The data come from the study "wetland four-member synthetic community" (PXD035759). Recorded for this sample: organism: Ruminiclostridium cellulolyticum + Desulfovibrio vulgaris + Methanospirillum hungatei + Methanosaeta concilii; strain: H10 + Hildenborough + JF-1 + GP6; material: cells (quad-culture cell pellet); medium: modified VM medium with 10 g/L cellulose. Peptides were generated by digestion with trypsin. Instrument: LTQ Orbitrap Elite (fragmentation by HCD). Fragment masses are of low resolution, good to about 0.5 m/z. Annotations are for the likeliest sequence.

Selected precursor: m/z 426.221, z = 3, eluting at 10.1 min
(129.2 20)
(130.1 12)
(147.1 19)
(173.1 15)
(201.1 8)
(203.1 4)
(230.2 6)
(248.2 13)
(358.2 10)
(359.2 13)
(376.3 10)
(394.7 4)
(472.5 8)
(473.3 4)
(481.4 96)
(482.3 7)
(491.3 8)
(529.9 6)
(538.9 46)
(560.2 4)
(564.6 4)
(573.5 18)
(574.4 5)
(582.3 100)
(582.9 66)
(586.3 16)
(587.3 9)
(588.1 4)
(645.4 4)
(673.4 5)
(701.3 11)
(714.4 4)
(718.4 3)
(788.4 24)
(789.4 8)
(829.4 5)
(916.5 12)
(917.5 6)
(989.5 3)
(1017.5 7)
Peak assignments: 147.1 is y1, 248.2 is y2, 376.3 is y3, 491.3 is y4, 718.4 is y6, 481.4 is y8++, 538.9 is y9++, 582.3 is y10++, 201.1 is b2, 673.4 is b6, 129.2 is y1-H2O, 230.2 is y2-H2O, 358.2 is y3-H2O, 359.2 is y3-NH3, 586.3 is y5-H2O, 701.3 is y6-NH3, 529.9 is y9-H2O++, 573.5 is y10-H2O++, 173.1 is a2
Leading candidate: LSDSRNIDQTK
Conf.: confident
Formula: C51H89N17O21; Cleavages seen: 9 of 10; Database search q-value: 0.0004; Source protein: Stage II sporulation protein R (Ccel_0292, B8I599); Location: 79-89; Observed mass: 1275.641 Da